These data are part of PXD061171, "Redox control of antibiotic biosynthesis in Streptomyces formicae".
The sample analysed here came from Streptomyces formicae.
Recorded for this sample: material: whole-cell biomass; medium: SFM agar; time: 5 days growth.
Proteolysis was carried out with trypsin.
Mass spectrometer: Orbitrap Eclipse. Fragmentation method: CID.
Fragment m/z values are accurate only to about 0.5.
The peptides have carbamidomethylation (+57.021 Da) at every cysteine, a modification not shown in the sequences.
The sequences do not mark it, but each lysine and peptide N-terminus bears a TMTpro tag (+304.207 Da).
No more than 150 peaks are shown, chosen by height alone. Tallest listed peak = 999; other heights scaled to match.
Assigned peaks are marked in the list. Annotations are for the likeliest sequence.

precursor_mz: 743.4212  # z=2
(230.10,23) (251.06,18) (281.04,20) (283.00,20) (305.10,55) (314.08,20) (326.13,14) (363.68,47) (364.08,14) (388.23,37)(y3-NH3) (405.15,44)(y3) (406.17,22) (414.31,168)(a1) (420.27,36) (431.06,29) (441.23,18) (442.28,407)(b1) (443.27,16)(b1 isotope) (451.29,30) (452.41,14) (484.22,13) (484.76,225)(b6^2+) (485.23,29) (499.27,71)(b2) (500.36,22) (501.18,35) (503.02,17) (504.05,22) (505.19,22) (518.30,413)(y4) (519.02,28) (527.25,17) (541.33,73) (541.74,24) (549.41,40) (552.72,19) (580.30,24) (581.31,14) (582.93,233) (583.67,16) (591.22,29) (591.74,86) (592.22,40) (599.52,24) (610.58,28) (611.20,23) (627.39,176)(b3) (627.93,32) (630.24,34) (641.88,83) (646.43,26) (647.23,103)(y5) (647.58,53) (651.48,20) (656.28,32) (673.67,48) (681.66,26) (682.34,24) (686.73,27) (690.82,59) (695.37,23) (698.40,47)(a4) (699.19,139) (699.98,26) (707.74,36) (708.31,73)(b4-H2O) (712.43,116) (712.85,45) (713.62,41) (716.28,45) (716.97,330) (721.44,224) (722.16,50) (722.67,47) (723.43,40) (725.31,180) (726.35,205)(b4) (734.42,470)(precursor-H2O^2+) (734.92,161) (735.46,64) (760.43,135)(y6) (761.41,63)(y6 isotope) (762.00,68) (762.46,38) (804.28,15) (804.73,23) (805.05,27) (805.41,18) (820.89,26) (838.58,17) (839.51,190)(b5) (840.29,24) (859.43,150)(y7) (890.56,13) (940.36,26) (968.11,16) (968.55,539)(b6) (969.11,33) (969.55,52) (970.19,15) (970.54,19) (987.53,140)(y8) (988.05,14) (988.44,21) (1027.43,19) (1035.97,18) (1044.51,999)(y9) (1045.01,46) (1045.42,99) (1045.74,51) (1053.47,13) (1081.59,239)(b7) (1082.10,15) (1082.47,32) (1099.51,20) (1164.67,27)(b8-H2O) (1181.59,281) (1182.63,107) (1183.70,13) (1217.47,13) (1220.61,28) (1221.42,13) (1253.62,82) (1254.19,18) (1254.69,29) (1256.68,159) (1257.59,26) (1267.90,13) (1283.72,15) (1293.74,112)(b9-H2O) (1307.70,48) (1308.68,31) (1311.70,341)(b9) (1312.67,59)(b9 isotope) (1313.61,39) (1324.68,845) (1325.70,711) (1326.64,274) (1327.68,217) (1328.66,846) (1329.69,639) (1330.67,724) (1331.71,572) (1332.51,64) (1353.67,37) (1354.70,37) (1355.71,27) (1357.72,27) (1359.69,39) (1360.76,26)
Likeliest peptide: HGQVLELTER
Confidence in the match: 99%
Not ruled out: none close
Modifications: only the fixed ones
Elemental formula: C58[13C]7H109N17[15N]2O20
Calculated monoisotopic mass: 1484.8272 Da
Explained intensity: 35%
Backbone bonds with an ion: 8 of 9
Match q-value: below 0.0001
Protein's organism: Streptomyces formicae
Neutral mass: 1484.828 Da
Order not fixed by the main ion series: T8-E9